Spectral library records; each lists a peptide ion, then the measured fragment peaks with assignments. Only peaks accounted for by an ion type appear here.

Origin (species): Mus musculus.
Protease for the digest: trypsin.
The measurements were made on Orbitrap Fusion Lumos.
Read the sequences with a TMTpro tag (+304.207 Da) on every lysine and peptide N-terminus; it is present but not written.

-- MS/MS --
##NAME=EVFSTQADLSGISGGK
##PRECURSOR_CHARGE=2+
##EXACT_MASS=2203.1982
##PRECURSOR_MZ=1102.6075
n,m/z,I,Ion
1,434.257,999,b1
2,652.396,847,y4
3,533.326,652,b2
4,1182.597,504,b8
5,565.363,413,y3
6,909.530,391,y7
7,680.393,360,b3
8,305.214,344,intact tag
9,767.425,338,b4
10,822.502,295,y6
11,451.319,290,y1
12,996.532,242,b6
13,508.341,230,y2
14,406.262,218,a1
15,1067.571,207,b7
16,1022.616,183,y8
17,505.330,129,a2
18,1137.642,121,y9
19,868.474,117,b5
20,1295.669,116,b9
21,1524.831,101,y13
22,978.519,93,b6-H2O
23,765.476,92,y5
Probability: 99%

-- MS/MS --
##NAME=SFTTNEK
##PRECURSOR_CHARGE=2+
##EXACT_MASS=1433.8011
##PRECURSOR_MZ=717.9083
n,m/z,I,Ion
1,451.319,999,y1
2,392.246,549,b1
3,305.214,480,intact tag
4,640.361,313,b3
5,694.405,310,y3
6,795.452,307,y4
7,984.493,288,b6
8,539.314,271,b2
9,855.452,235,b5
10,580.362,230,y2
11,896.500,220,y5
12,1043.565,181,y6
13,741.409,174,b4
14,511.320,133,a2
15,364.251,117,a1
16,956.498,107,a6
17,622.351,77,b3-H2O
18,723.398,76,b4-H2O
19,612.366,66,a3
20,562.350,64,y2-H2O
21,713.415,55,a4
22,521.304,51,b2-H2O
23,677.378,45,y3-NH3
24,827.456,45,a5
25,837.442,35,b5-H2O
26,966.487,30,b6-H2O
Probability: 99%

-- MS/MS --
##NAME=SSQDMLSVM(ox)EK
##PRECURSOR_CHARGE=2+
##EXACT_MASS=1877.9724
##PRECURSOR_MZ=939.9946
n,m/z,I,Ion
1,722.364,999,b4
2,966.489,683,b6
3,451.320,592,y1
4,853.405,577,b5
5,663.399,548,y3-CH4SO
6,849.500,505,y5-CH4SO
7,1053.519,486,b7
8,305.214,411,intact tag
9,1124.594,373,a8
10,1134.580,320,b8-H2O
11,392.246,311,b1
12,1152.590,262,b8
13,580.362,256,y2
14,762.466,235,y4-CH4SO
15,727.398,223,y3
16,1035.509,219,b7-H2O
17,962.582,189,y6-CH4SO
18,1093.624,183,y7-CH4SO
19,1235.627,173,b9-CH4SO
20,913.500,132,y5
21,479.280,121,b2
22,607.338,120,b3
23,826.466,115,y4
24,562.353,100,y2-H2O
25,579.341,96,a3
26,1423.738,85,y10-CH4SO
27,364.250,83,a1
28,1208.658,75,y8-CH4SO
29,1026.585,70,y6
30,825.409,63,a5
31,1382.691,61,y9-H2O
32,930.992,57,precursor-H2O++
Probability: 99%

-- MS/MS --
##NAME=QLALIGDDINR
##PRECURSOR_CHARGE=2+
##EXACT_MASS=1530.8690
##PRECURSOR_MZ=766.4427
n,m/z,I,Ion
1,402.244,999,y3
2,517.270,938,y4
3,433.270,585,b1
4,730.473,566,b4
5,617.390,554,b3
6,175.118,483,y1
7,1099.600,373,y10
8,546.354,330,b2
9,986.519,328,y9
10,305.213,304,intact tag
11,1130.629,265,b8
12,272.134,247,y2-NH3
13,843.555,231,b5
14,689.317,227,y6
15,915.482,204,y8
16,1015.604,139,b7
17,802.399,133,y7
18,500.243,103,y4-NH3
19,518.359,95,a2
20,401.165,95,int. IGDD
21,298.210,94,int. LAL
22,289.160,83,y2
Probability: 99%

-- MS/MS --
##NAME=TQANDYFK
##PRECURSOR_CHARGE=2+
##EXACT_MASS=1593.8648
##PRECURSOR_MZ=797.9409
n,m/z,I,Ion
1,834.428,999,b5
2,451.320,712,y1
3,761.453,648,y3
4,598.389,484,y2
5,406.262,472,b1
6,997.491,420,b6
7,305.214,400,intact tag
8,534.321,390,b2
9,605.358,320,b3
10,1144.561,268,b7
11,719.402,267,b4
12,876.478,232,y4
13,1061.560,220,y6
14,990.519,208,y5
15,1116.563,151,a7
16,969.496,141,a6
17,378.267,109,a1
18,506.326,101,a2
19,577.364,91,a3
20,1172.588,87,y7-NH3
21,516.310,84,b2-H2O
22,1189.615,59,y7
23,788.932,53,precursor-H2O++
24,136.075,52,immonium Y
25,816.417,43,b5-H2O
26,691.409,41,a4
Probability: 99%